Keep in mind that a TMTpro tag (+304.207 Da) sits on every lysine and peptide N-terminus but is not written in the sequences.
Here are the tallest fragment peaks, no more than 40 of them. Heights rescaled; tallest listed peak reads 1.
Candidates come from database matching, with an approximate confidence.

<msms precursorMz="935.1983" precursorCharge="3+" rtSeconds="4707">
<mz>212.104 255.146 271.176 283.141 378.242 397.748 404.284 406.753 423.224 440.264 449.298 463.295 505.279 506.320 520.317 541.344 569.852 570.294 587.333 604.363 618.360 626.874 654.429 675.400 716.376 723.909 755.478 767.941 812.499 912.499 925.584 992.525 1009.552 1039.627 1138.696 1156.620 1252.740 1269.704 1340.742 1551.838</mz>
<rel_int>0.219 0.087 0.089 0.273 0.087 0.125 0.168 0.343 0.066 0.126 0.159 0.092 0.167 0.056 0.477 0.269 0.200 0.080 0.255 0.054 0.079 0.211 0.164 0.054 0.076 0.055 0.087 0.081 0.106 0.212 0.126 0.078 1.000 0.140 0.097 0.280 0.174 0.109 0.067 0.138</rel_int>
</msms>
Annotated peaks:
  440.264 y4
  587.333 y5 +F
  716.376 y6 +E
  912.499 y8 +PV
  1009.552 y9 +P
  505.279 y9^2
  1156.620 y10 +F
  1269.704 y11 +L
  1340.742 y12 +A
  1551.838 y14 +PN
  404.284 b1 +V
  541.344 b2 +H
  271.176 b2^2
  654.429 b3 +L
  755.478 b4 +T
  378.242 b4^2
  812.499 b5 +G
  406.753 b5^2
  925.584 b6 +I
  463.295 b6^2
  1039.627 b7 +N
  520.317 b7^2
  1138.696 b8 +V
  569.852 b8^2
  1252.740 b9 +N
  626.874 b9^2
  675.400 b10^2 +P
  767.941 b12^2 +NA
  255.146 y2-NH3
  992.525 y9-NH3
  397.748 b5-H2O^2
  618.360 b9-NH3^2
  723.909 b11-NH3^2
  212.104 internal NP
  283.141 internal PNA
  423.224 internal PPVE
  570.294 internal PPVEF
Suggested sequence: VHLTGINVNPNALFPPVEFPAPR
Match probability: 99%
PTMs: only the fixed ones
Molecular formula: C125[13C]7H204N32[15N]2O33
Mass error: +8.0 ppm
Protein's organism: Mus musculus
Neutral mass: 2802.573 Da
Order not shown by the fragments: P16-V17, P20-R23

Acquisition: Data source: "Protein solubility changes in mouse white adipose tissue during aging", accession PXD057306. Source organism: Mus musculus. The sample: run type: fraction series; material: white adipose tissue; fraction: basic pH reverse phase fraction 12. The protease used was trypsin. Fragmentation by HCD; spectra measured on Q Exactive HF.